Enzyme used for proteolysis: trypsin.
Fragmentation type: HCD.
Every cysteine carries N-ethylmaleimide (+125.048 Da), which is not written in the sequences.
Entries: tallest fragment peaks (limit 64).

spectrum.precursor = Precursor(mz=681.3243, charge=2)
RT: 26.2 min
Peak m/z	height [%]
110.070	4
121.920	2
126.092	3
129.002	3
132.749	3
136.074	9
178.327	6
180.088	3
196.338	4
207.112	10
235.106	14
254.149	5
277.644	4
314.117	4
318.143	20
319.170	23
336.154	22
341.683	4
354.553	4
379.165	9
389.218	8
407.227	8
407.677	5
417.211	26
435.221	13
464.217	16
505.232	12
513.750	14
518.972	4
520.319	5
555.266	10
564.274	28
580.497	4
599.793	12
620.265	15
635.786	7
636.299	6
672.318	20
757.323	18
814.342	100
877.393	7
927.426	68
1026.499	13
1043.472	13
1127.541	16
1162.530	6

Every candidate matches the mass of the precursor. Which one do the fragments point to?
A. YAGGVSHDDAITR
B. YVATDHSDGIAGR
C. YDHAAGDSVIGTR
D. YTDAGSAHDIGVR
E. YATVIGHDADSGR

The answer is E.

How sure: 99%
Assigned peaks: 110.070 (imm. H); 136.074 (imm. Y); 207.112 (a(2)); 235.106 (b(2)); 318.143 (b(3)-H2O); 319.170 (y(3)); 336.154 (b(3)); 379.165 (y(7)(2+)); 407.227 (a(4)); 407.677 (y(8)(2+)); 417.211 (b(4)-H2O); 435.221 (b(4)); 464.217 (y(9)(2+)); 505.232 (y(5)); 513.750 (y(10)(2+)); 555.266 (y(11)-H2O(2+)); 564.274 (y(11)(2+)); 599.793 (y(12)(2+)); 620.265 (y(6)); 672.318 (prec-H2O(2+)); 757.323 (y(7)); 814.342 (y(8)); 927.426 (y(9)); 1026.499 (y(10)); 1043.472 (b(10)); 1127.541 (y(11))